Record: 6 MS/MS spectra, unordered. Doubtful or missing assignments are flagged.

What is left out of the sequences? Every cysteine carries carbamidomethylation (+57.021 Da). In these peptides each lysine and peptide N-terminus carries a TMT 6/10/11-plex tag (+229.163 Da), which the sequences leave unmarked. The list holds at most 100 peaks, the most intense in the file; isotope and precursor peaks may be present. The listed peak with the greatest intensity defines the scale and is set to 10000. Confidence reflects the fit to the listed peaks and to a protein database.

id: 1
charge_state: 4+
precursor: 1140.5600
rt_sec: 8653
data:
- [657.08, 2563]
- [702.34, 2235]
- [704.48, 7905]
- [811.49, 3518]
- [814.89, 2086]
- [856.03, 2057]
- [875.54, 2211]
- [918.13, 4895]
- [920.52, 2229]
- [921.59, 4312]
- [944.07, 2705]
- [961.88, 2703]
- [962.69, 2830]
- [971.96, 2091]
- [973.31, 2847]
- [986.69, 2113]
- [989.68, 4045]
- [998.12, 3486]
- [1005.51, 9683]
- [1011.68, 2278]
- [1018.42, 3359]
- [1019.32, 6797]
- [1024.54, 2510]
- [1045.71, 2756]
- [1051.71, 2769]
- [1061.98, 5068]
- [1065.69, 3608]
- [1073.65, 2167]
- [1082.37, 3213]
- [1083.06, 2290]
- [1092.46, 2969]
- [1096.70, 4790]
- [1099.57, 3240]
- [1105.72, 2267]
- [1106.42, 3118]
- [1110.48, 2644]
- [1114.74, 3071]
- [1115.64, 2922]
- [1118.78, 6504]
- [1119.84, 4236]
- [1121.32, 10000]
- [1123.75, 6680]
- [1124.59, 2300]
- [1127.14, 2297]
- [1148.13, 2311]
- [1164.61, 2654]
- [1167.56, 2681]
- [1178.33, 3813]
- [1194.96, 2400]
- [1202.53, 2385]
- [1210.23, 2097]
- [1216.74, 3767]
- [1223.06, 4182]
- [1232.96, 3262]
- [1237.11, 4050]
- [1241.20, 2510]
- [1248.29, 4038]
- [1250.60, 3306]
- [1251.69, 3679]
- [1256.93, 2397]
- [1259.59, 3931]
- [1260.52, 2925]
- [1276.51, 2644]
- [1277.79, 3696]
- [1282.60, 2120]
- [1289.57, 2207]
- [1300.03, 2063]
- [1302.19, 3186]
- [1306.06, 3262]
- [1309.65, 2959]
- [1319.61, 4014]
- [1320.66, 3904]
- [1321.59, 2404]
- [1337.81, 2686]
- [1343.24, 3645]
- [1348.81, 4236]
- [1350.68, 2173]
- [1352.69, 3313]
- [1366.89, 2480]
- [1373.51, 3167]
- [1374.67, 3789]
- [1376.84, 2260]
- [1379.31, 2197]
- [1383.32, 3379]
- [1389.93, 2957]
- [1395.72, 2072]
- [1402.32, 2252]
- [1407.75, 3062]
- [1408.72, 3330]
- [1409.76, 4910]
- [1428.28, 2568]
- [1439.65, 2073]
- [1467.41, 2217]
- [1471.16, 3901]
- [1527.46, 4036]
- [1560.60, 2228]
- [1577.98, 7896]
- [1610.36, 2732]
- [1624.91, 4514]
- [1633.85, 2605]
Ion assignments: 1407.75 y11, 1011.68 y17(2+), 1276.51 y22(2+), 702.34 b4, 1018.42 b7, 1319.61 b22(2+), 1527.46 b26(2+), 1408.72 y11 13C
Plausible peptides:
1. YLPVGCVTFQNISSNVLEESAVSDDVVSPDEEGICSGK [60%]
2. something unlisted [40%]

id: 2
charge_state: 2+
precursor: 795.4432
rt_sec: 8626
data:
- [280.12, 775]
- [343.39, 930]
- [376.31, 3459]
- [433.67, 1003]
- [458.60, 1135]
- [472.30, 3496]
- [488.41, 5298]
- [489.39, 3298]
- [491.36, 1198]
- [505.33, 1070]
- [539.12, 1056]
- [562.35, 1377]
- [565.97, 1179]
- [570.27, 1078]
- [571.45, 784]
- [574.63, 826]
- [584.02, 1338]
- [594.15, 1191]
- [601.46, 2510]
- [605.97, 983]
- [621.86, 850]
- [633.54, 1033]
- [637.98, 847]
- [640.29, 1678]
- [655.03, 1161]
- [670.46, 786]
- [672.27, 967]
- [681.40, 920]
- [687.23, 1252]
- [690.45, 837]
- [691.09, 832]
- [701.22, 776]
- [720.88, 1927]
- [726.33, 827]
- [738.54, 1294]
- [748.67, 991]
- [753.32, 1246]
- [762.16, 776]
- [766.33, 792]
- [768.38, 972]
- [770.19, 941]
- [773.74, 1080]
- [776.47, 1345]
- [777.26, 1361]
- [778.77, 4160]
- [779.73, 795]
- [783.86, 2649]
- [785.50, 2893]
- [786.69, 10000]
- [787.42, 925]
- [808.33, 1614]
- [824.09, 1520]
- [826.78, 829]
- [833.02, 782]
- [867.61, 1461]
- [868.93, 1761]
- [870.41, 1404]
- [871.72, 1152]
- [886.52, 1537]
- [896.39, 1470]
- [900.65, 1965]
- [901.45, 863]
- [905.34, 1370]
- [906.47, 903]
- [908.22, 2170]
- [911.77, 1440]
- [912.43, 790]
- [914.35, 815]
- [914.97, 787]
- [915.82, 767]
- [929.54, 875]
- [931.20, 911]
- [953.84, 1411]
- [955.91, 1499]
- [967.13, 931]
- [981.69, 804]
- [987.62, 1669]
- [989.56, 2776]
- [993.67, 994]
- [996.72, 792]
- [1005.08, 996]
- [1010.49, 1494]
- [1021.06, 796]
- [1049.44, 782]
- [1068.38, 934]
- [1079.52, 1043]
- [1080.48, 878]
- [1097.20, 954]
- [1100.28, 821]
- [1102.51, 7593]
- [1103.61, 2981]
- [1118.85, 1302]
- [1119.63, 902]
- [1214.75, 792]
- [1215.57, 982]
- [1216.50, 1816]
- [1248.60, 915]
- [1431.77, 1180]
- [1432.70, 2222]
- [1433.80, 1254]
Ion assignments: 488.41 y4, 989.56 y9, 343.39 b1, 472.30 b2, 601.46 b3, 672.27 b4, 785.50 b5, 987.62 b7, 1102.51 b8, 1215.57 b9, 786.69 parent-H2O(2+), 1103.61 b8 13C
Plausible peptides:
1. LEEALMADILSR [99%]

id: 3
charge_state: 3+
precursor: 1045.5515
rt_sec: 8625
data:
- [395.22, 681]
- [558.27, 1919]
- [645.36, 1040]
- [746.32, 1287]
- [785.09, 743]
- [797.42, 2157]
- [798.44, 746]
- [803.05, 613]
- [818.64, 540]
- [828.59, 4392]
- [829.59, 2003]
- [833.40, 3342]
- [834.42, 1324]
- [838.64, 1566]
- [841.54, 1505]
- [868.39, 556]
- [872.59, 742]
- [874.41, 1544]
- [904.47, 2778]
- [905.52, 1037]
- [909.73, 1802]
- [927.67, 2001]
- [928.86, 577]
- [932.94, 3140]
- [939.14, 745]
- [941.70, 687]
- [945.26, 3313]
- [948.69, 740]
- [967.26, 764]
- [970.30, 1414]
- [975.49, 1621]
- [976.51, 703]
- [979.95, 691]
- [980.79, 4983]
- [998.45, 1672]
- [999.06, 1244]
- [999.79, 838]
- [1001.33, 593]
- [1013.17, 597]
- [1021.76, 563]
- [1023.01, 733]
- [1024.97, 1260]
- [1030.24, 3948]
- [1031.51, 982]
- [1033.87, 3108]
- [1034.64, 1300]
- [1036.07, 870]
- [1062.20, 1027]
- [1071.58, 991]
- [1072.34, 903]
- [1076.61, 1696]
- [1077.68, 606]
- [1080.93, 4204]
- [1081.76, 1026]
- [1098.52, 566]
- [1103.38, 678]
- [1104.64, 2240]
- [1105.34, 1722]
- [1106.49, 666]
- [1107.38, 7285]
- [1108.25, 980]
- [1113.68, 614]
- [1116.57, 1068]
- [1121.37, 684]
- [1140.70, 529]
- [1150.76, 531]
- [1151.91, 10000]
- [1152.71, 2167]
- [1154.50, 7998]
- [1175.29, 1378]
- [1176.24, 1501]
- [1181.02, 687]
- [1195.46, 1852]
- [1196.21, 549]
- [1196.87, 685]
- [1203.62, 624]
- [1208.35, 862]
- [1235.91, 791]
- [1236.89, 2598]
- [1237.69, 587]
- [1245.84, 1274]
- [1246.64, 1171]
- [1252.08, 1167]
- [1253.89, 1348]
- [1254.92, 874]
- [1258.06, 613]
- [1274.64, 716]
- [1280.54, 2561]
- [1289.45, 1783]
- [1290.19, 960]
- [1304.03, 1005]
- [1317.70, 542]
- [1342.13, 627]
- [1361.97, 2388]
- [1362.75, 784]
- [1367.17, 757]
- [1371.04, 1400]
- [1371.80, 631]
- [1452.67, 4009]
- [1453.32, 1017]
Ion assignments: 395.22 y3, 558.27 y4, 645.36 y5, 746.32 y6, 833.40 y7, 904.47 y8, 975.49 y9, 1076.61 y10, 1317.70 y13, 872.59 y19(2+), 803.05 b16(2+), 838.64 b17(2+), 874.41 b18(2+), 909.73 b19(2+), 945.26 b20(2+), 980.79 b21(2+), 1030.24 b22(2+), 1080.93 b23(2+), 1116.57 b24(2+), 1151.91 b25(2+), 1195.46 b26(2+), 1245.84 b27(2+), 1289.45 b28(2+), 1371.04 b29(2+), 1452.67 b30(2+), 1071.58 b23-H2O(2+), 1107.38 b24-H2O(2+), 1236.89 b27-H2O(2+), 1361.97 b29-H2O(2+), 834.42 y7 13C, 905.52 y8 13C, 976.51 y9 13C
Plausible peptides:
1. HLLPTSGAAATAAAAAAAAAAVTAASTSYYGR [99%]

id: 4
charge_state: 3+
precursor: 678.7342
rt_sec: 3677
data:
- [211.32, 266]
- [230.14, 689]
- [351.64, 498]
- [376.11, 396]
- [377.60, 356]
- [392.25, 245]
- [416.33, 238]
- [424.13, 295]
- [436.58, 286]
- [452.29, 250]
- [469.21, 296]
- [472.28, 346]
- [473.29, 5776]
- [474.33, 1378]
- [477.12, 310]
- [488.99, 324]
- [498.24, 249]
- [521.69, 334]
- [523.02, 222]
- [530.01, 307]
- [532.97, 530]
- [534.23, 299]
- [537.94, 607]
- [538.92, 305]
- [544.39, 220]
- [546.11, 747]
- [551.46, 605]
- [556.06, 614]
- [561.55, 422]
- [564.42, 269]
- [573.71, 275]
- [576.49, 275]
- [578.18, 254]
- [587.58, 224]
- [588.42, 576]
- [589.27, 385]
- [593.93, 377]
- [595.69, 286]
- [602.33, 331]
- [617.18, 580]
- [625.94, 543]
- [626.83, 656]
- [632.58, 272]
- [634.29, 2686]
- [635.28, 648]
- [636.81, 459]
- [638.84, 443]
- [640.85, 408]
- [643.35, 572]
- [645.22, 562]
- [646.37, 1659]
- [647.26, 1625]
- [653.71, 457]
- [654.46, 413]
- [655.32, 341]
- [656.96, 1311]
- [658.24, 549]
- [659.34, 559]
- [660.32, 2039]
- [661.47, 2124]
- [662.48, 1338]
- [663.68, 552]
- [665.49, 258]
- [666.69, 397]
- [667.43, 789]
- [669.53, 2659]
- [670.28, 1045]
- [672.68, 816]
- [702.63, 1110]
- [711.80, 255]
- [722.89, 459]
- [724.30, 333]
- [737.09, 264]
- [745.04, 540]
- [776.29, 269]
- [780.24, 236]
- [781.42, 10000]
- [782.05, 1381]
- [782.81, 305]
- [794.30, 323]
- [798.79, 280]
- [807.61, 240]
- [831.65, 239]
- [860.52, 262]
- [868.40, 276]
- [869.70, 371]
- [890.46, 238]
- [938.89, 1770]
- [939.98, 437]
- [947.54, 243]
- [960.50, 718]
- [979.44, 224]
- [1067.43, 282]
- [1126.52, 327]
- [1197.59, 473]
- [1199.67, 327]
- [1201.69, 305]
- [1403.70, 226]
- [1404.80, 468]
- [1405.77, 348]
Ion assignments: 376.11 y1, 473.29 y2, 588.42 y3, 537.94 y5(2+), 602.33 y6(2+), 702.63 b2, 960.50 b4, 781.42 b7(2+), 672.68 parent-H2O(3+), 474.33 y2 13C
Plausible peptides:
1. KDEEKEDPK [90%]

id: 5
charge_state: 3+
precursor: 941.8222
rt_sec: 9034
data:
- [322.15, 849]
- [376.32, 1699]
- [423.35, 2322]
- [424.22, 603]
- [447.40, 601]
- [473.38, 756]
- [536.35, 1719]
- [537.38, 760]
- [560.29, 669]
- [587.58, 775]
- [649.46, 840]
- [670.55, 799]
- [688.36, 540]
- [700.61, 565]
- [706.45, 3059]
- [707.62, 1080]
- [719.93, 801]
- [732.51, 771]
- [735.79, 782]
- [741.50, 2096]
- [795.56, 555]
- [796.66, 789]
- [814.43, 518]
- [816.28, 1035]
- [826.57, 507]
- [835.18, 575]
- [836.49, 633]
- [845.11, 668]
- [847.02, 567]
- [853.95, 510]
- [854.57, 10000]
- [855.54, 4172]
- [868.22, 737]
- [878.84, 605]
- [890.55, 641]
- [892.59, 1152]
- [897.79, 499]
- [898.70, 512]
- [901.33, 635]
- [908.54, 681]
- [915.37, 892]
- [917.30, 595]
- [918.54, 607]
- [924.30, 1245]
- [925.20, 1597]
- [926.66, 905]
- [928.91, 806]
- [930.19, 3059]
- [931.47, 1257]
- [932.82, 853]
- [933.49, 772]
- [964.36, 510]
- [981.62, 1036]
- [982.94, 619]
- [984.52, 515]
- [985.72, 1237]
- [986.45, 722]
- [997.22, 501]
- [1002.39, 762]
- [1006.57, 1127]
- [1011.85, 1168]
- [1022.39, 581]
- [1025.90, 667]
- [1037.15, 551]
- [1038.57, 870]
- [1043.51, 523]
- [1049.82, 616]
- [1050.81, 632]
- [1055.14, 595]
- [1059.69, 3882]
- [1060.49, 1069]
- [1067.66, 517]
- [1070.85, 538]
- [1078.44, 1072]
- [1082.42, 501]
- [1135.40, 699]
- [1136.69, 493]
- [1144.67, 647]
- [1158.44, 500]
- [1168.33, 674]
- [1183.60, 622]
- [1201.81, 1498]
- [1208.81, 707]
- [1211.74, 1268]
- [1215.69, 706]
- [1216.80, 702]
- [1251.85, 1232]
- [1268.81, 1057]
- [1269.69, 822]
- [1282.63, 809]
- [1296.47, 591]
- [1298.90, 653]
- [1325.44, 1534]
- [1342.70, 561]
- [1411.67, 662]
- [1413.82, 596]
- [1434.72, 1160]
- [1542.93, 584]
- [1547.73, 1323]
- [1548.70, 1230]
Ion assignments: 322.15 y2, 423.35 y3, 536.35 y4, 649.46 y5, 706.45 y6, 892.59 y7, 1006.57 y8, 1282.63 y10, 985.72 y17(2+), 1183.60 y21(2+), 670.55 b4, 854.57 b6, 1342.70 b10, 1413.82 b11, 845.11 b14(2+), 1059.69 b17(2+), 1144.67 b19(2+), 1251.85 b21(2+), 1325.44 b22(2+), 826.57 a6, 741.50 b5 or y13(2+), 424.22 y3 13C, 537.38 y4 13C, 855.54 b6 13C
Plausible peptides:
1. LDLVAIPDFEAGAM[+15.9949]ENWGLLTFR [99%]

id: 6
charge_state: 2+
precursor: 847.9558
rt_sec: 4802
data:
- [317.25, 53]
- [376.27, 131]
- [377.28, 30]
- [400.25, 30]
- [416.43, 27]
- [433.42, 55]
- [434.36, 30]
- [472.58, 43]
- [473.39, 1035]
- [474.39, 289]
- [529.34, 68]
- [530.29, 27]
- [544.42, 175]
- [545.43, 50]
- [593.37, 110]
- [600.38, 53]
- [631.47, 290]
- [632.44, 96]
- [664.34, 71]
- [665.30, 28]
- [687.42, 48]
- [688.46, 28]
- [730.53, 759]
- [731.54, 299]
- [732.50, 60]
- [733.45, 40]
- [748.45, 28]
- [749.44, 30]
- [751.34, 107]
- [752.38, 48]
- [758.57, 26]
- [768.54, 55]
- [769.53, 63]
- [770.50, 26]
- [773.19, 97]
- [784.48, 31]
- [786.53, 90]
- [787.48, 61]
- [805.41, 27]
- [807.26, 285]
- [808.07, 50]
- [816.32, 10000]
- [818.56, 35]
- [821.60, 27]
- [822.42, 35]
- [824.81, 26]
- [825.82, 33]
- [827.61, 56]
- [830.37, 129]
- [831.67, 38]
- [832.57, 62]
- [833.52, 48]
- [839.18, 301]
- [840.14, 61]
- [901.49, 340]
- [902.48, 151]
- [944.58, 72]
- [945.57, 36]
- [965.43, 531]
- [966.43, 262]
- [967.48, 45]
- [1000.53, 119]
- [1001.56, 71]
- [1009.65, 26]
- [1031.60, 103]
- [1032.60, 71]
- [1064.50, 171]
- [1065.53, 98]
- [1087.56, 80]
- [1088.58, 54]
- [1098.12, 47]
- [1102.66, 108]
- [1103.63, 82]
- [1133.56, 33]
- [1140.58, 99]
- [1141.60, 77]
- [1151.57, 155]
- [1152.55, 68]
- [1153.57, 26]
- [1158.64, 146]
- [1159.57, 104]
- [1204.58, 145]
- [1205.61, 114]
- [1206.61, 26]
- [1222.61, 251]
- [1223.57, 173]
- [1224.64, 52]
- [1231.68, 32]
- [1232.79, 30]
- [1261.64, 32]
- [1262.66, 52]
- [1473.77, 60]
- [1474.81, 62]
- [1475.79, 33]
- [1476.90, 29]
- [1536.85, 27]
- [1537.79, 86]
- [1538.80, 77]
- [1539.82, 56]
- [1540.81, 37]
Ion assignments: 473.39 y2, 631.47 y4, 730.53 y5, 965.43 b7, 1222.61 b10, 839.18 parent-H2O(2+), 474.39 y2 13C, 632.44 y4 13C, 731.54 y5 13C, 966.43 b7 13C, 1223.57 b10 13C
Plausible peptides:
1. SM[+15.9949]EASVDVSAPK [99%]

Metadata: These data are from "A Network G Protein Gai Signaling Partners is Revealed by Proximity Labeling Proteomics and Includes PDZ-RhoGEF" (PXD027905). The sample comes from Homo sapiens. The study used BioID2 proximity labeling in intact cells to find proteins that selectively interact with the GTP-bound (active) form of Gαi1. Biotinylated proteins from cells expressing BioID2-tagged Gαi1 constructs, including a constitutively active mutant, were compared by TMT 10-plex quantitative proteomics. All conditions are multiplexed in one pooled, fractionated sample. Reduction with DTT, chloroacetamide alkylation, trypsin digestion, C18 desalting, TMT10plex labeling, pooled, high-pH reversed-phase fractionation into 8 fractions; nano-LC C18 50 cm, Orbitrap Fusion, multinotch SPS-MS3 quantitation. enzyme=trypsin. Fragmentation by CID; spectra measured on Orbitrap Fusion. Low-resolution MS/MS; allow 0.5 m/z on fragment masses.